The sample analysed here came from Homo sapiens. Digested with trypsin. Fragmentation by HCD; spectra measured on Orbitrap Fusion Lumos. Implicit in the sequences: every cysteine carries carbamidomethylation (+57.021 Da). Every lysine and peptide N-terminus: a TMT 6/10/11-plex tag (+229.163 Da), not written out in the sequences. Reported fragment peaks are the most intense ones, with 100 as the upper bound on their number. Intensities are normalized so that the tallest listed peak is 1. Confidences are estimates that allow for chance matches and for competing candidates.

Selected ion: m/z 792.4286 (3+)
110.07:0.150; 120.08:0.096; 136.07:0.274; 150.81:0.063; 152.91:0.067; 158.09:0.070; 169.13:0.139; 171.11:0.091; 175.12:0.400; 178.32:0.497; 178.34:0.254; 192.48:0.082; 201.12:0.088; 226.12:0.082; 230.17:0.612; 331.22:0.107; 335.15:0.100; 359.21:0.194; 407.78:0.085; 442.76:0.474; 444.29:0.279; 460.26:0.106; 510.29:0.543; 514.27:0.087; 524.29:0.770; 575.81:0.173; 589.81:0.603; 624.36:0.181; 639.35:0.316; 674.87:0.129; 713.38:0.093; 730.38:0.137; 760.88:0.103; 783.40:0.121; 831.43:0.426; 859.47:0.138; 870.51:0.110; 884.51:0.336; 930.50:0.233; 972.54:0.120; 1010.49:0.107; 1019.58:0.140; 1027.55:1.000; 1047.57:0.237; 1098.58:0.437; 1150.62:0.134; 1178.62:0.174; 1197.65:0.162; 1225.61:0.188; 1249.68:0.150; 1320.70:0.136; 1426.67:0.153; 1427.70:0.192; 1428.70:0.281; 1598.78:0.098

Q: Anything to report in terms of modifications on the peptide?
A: No reportable modification.

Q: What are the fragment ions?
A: 175.12 [y1 +R]; 444.29 [y4 +VGI]; 730.38 [y7 +GND]; 831.43 [y8 +T]; 930.50 [y9 +V]; 1027.55 [y10 +P]; 514.27 [y10(2+)]; 1098.58 [y11 +A]; 1197.65 [y12 +V]; 884.51 [b6]; 442.76 [b6(2+)]; 1047.57 [b7 +Y]; 524.29 [b7(2+)]; 1178.62 [b8 +M]; 589.81 [b8(2+)]; 639.35 [b9(2+) +V]; 674.87 [b10(2+) +A]; 158.09 [y1-NH3]; 1019.58 [a7]; 1150.62 [a8]; 201.12 [internal-SI]; 136.07 [immonium Y]; 230.17 [intact tag]

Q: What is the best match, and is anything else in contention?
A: RPSSINYMVAPVTGNDVGIR, 99%

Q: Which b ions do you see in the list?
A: b6, b7, b8, b9 and b10.

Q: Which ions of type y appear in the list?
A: y1, y4, y7, y8, y9, y10, y11 and y12.